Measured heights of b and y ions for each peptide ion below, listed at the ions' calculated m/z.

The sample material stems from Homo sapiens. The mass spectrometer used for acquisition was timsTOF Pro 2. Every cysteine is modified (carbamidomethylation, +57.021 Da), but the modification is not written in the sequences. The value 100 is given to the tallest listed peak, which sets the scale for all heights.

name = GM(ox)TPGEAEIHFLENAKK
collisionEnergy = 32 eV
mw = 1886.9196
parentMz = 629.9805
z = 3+
306.11: 100 <b3+>
589.33: 62 <y5+>
650.36: 84 <y11++>
702.41: 60 <y6+>
743.39: 95 <y13++>
791.91: 90 <y14++>
842.44: 82 <y15++>
986.54: 10 <y8+>
1099.63: 57 <y9+>
1228.67: 9 <y10+>

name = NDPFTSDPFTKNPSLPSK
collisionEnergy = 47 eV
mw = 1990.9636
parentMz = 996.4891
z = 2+
230.08: 68 <b2+>
327.13: 100 <b3+>
331.20: 58 <y3+>
444.28: 79 <y4+>
575.25: 74 <b5+>
628.37: 49 <y6+>
742.41: 20 <y7+>
777.30: 55 <b7+>
870.50: 19 <y8+>
971.55: 45 <y9+>
1021.43: 58 <b9+>
1215.67: 10 <y11+>
1330.70: 30 <y12+>
1364.61: 40 <b12+>
1661.78: 33 <b15+>

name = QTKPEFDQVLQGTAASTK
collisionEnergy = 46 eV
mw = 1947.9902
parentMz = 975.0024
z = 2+
335.19: 82 <y3+>
358.21: 93 <b3+>
455.26: 55 <b4+>
584.30: 52 <b5+>
635.34: 92 <y7+>
763.39: 85 <y8+>
876.48: 100 <y9+>
974.46: 93 <b8+>
975.55: 71 <y10+>
1073.53: 64 <b9+>
1186.61: 13 <b10+>
1218.63: 36 <y12+>
1371.69: 47 <b12+>
1591.80: 9 <y15+>

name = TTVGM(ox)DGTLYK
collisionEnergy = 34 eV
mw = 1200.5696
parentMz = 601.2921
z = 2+
302.17: 93 <b3+>
359.19: 67 <b4+>
423.26: 53 <y3+>
696.36: 70 <y6+>
843.39: 99 <y7+>
892.41: 71 <b9+>
900.41: 79 <y8+>
999.48: 86 <y9+>
1055.47: 100 <b10+>
1100.53: 100 <y10+>

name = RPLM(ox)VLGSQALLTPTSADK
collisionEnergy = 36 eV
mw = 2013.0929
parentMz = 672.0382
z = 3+
367.25: 47 <b3+>
392.23: 45 <b7++>
420.21: 34 <y4+>
499.78: 32 <b9++>
514.28: 33 <b4+>
521.26: 10 <y5+>
535.29: 78 <b10++>
613.35: 5 <b5+>
618.31: 79 <y6+>
648.38: 62 <b12++>
698.90: 21 <b13++>
719.36: 100 <y7+>
726.43: 39 <b6+>
783.45: 42 <b7+>
832.44: 69 <y8+>
870.49: 37 <b8+>
929.50: 66 <y18++>
945.53: 52 <y9+>
998.55: 18 <b9+>
1016.56: 31 <y10+>
1069.58: 31 <b10+>
1182.67: 30 <b11+>
1295.75: 47 <b12+>

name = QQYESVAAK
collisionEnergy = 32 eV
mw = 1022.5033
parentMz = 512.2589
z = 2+
289.19: 39 <y3+>
388.26: 22 <y4+>
420.19: 11 <b3+>
475.29: 78 <y5+>
604.33: 74 <y6+>
636.26: 48 <b5+>
735.33: 31 <b6+>
767.39: 100 <y7+>
877.41: 27 <b8+>
895.45: 39 <y8+>